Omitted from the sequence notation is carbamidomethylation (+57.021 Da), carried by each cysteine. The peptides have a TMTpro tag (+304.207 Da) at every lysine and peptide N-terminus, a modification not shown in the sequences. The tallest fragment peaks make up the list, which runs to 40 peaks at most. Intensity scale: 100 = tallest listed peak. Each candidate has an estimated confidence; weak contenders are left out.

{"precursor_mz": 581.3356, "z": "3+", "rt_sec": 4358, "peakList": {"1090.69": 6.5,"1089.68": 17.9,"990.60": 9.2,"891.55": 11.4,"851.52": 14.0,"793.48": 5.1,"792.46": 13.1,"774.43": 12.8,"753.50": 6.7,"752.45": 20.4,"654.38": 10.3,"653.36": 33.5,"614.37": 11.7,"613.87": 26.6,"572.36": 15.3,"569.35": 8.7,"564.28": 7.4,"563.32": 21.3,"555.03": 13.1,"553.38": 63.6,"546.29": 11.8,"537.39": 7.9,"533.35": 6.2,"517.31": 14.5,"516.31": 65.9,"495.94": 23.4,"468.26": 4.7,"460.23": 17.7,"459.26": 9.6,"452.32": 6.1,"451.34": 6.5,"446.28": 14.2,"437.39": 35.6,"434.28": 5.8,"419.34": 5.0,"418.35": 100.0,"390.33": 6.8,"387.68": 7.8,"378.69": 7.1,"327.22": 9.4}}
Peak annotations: y4 = 516.31; y5 +H = 653.36; y5(2+) = 327.22; y6 +V = 752.45; y7 +V = 851.52; b1 +L = 418.35; b2 +D = 533.35; b5 +AST = 792.46; b6 +V = 891.55; b6(2+) = 446.28; b7 +V = 990.60; b7(2+) = 495.94; b8 +V = 1089.68; b9(2+) +H = 613.87; b5-18 = 774.43; b6-18(2+) = 437.39; a1 = 390.33; y4 M+1 = 517.31; y5 M+1 = 654.38; y6 M+1 = 753.50; b5 M+1 = 793.48; b8 M+1 = 1090.69
Proposed sequence: LDASTVVVHPPFR (very strong)
Modified residues: only the fixed ones | Molecular formula: C74[13C]7H129N19[15N]2O21 | Calculated mass: 1740.9847 Da | Precursor error: +0.1 ppm | Intensity explained: 67% | Bonds covered: 7 of 12 | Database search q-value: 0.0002 | Species: Streptomyces formicae

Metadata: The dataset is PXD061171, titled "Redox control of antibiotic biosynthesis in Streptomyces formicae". organism=Streptomyces formicae. Sample details: material: whole-cell biomass; medium: SFM agar; time: 5 days growth. Protein digestion was performed with trypsin. Peptides were fragmented with CID and the spectra were recorded on Orbitrap Eclipse. Fragments were measured at unit resolution, so match them within 0.5 m/z.